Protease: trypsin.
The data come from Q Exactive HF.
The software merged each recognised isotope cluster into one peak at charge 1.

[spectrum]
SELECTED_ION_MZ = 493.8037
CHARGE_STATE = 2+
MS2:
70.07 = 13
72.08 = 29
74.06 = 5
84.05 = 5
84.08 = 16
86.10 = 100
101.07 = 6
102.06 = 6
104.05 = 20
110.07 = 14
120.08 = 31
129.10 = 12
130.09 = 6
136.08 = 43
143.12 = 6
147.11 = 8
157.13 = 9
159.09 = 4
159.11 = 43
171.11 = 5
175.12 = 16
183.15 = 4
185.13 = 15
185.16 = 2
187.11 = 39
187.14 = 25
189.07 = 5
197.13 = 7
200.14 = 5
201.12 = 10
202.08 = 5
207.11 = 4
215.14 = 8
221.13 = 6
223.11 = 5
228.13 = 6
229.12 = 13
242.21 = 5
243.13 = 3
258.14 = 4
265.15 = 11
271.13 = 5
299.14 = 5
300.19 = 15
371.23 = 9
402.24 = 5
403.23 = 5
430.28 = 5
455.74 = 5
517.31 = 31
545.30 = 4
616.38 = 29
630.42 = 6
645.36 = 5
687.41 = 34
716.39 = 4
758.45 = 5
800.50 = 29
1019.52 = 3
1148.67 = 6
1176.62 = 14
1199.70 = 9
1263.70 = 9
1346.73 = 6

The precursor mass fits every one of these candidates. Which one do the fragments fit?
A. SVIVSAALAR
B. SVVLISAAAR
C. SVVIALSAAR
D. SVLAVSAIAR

Option D, SVLAVSAIAR.

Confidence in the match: high, 99%
Fragment annotation: y1+ at 175.12, y4+ at 430.28, y5+ at 517.31, y6+ at 616.38, y7+ at 687.41, y8+ at 800.50, b2+ at 187.11, b3+ at 300.19, b4+ at 371.23, a2+ at 159.11, int(AV-CO) at 143.12, int(LA-CO) at 157.13, int(AV) at 171.11, int(LA) at 185.13, int(AVS) at 258.14, imm. V at 72.08, imm. L/I at 86.10